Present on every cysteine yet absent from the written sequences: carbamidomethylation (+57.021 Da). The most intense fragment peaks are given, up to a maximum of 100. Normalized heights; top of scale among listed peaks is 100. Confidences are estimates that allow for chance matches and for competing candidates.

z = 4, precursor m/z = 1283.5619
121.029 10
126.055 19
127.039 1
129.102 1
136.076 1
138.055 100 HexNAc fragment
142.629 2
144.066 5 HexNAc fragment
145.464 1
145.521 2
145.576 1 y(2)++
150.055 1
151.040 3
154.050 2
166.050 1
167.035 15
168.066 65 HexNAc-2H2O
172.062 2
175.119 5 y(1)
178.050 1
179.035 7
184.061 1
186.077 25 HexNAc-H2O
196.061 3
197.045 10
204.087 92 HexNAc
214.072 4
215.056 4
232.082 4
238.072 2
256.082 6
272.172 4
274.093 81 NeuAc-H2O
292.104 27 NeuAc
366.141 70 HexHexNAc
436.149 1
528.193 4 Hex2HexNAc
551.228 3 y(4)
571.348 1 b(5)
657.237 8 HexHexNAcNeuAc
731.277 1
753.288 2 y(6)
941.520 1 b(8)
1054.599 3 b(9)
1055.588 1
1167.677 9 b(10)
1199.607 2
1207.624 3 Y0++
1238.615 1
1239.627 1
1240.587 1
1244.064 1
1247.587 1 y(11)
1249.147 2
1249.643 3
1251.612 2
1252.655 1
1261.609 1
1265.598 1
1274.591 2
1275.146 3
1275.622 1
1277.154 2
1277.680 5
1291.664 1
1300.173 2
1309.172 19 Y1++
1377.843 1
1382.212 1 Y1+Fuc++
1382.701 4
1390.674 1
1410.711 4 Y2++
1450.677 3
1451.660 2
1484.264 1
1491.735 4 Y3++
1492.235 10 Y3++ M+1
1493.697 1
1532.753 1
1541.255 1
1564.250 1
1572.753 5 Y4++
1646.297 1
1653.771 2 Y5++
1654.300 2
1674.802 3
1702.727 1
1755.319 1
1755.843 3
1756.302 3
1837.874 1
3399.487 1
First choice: KIESINQQLLPLGNISDNM[+15.9949]DR with an N-glycan of about 2717 Da, composition not settled (confidence 0.90)
Measured neutral mass: 5130.218 Da

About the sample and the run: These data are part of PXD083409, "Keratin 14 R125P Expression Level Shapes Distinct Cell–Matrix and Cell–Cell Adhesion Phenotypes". Sampled organism(s): Homo sapiens. Recorded for this sample: material: integrin adhesion complexes from keratinocytes; time: 72 h culture; extract: DTBP-crosslinked integrin adhesion complex isolation, in-gel trypsin digestion. The digesting enzyme was trypsin. MS/MS acquired on Q Exactive HF.